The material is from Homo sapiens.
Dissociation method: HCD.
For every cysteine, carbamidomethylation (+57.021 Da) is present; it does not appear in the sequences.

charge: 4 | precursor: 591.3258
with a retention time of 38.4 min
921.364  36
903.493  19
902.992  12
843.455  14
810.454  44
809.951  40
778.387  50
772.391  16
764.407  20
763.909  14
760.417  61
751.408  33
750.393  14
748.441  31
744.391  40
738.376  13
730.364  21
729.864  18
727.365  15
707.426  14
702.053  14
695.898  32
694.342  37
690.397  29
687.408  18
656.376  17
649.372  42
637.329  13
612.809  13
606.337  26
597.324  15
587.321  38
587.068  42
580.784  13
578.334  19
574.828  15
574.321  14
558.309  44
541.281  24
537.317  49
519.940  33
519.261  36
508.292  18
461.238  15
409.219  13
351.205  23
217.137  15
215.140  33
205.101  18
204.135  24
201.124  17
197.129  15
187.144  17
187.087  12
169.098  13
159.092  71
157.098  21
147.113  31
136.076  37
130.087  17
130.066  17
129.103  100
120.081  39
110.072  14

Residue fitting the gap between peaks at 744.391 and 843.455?
The residue mass of valine (V) is 99.068, which matches the gap of 99.064.

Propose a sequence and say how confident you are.
KMINAWVENKTNGKVANLFGK
Reliability: confident

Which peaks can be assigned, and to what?
- y1-H2O+, 129.103
- immonium W, 159.092
- y14++, 760.417
- y15++ isotope, 810.454
- b5+, 558.309
- precursor-NH3++++, 587.068
- y6+, 649.372
- b6+, 744.391
- y15++, 809.951
- immonium F, 120.081
- precursor-NH3++++ isotope, 587.321
- y14-H2O++, 751.408
- y13++, 695.898
- y7+, 748.441
- y1+, 147.113
- y2+, 204.135
- b5-NH3+, 541.281
- y3+, 351.205
- y5+, 578.334
- y16++ isotope, 903.493
- y1-NH3+, 130.087
- b6-NH3+, 727.365
- y11++, 574.828
- b7+, 843.455
- y16++, 902.992

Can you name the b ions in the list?
b5, b6 and b7.

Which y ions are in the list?
y1, y2, y3, y5, y6, y7, y11, y13, y14, y15 and y16.

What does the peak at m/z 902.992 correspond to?
The peak at m/z 902.992 is the ion y16++, which here means the last 16 residues (WVENKTNGKVANLFGK), charge 2+.